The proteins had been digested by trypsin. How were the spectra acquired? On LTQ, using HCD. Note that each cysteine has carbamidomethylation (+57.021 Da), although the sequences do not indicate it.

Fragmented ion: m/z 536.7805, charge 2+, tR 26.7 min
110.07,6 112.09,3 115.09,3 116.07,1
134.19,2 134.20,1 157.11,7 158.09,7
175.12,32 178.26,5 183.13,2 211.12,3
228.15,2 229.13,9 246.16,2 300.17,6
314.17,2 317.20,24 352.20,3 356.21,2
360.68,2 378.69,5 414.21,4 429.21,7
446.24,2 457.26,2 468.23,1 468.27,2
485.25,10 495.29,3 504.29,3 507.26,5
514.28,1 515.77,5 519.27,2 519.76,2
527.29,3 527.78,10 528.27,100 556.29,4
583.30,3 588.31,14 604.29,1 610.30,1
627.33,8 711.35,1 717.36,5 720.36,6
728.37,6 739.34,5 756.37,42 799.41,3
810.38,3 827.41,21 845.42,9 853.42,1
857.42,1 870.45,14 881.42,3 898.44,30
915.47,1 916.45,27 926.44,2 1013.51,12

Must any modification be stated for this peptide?
None.

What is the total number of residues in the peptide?
Length: 10 residues.

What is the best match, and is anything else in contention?
1. RAQEAAEAAR (confidence 0.99)

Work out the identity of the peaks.
175.12 is y1, 246.16 is y2, 317.20 is y3, 446.24 is y4, 588.31 is y6, 717.36 is y7, 845.42 is y8, 916.45 is y9, 228.15 is b2, 356.21 is b3, 485.25 is b4, 556.29 is b5, 627.33 is b6, 314.17 is b6++, 756.37 is b7, 378.69 is b7++, 827.41 is b8, 414.21 is b8++, 898.44 is b9, 157.11 is y1-H2O, 158.09 is y1-NH3, 229.13 is y2-NH3, 300.17 is y3-NH3, 429.21 is y4-NH3, 211.12 is b2-NH3, 610.30 is b6-NH3, 739.34 is b7-NH3, 810.38 is b8-NH3, 881.42 is b9-NH3, 457.26 is a4, 728.37 is a7, 799.41 is a8, 870.45 is a9, 527.78 is parent-H2O++, 528.27 is parent-NH3++, 112.09 is imm. R-NH3

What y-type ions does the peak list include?
y1, y2, y3, y4, y6, y7, y8 and y9.

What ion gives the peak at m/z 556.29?
At m/z 556.29: b5, corresponding to the first 5 residues (RAQEA), charge 1+.

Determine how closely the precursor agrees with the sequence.
The deviation from the calculated m/z of 536.7783 is +4.0 ppm.

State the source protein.
ATP synthase gamma chain (atpG, B3PQ69), residues 34 to 43.